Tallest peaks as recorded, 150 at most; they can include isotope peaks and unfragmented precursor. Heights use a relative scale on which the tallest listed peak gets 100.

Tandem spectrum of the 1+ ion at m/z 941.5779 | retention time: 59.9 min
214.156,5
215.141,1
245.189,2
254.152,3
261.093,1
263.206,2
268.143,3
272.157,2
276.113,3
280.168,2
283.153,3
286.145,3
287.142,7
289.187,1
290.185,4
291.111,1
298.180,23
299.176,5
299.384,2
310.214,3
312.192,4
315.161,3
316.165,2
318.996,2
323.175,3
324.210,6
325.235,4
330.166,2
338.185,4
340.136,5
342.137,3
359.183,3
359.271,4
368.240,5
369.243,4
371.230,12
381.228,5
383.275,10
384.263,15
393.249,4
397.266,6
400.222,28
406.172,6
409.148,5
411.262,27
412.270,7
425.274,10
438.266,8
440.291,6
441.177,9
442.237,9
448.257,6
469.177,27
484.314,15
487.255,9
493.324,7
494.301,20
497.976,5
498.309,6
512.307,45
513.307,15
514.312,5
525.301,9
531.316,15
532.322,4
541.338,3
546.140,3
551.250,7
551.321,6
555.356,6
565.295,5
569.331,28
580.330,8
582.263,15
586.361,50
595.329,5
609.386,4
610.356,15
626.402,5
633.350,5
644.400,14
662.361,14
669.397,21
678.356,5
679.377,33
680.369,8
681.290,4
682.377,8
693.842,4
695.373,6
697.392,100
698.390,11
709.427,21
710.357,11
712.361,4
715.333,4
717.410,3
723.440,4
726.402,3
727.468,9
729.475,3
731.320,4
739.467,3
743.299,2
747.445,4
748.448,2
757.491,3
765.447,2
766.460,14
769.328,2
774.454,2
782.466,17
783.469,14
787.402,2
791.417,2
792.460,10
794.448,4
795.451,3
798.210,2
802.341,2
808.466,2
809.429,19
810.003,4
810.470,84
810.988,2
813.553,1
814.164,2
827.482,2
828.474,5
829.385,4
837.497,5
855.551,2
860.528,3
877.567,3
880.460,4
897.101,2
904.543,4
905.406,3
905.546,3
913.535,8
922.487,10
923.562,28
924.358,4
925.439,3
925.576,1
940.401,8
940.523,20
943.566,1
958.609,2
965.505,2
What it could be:
#1 SPLLTGQIL (confidence 80%)
#2 VTPLTGQLL (confidence 20%)
More than one peptide fits the precursor and some of the fragments.
Fragment matches, taking the likeliest candidate:
internal LT	215.141
y2	245.189
internal LTG-H2O	254.152
internal LTG	272.157
b3	298.180
internal GQI	299.176
b4-H2O	393.249
internal LTGQ	400.222
b4	411.262
b4 isotope	412.270
internal PLLT	425.274
a5	484.314
b5-H2O	494.301
b5	512.307
b5 isotope	513.307
b5 2nd isotope	514.312
y5	531.316
y5 isotope	532.322
a6	541.338
b6-H2O	551.321
b6	569.331
internal PLLTGQ	610.356
y6	644.400
a7	669.397
b7-H2O	679.377
b7-NH3	680.369
b7	697.392
b7 isotope	698.390
y7-H2O	739.467
y7	757.491
b8-H2O	792.460
b8	810.470
prec-H2O	923.562

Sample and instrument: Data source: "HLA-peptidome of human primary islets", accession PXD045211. Organism: Homo sapiens. The sample: material: pancreatic islets; clinical group: non-diabetic donor; treatment: none (untreated); extract: HLA class I-bound peptides (W6/32 immunoprecipitation). Digestion: none; peptides measured without protease treatment. Mass spectrometer used: timsTOF SCP.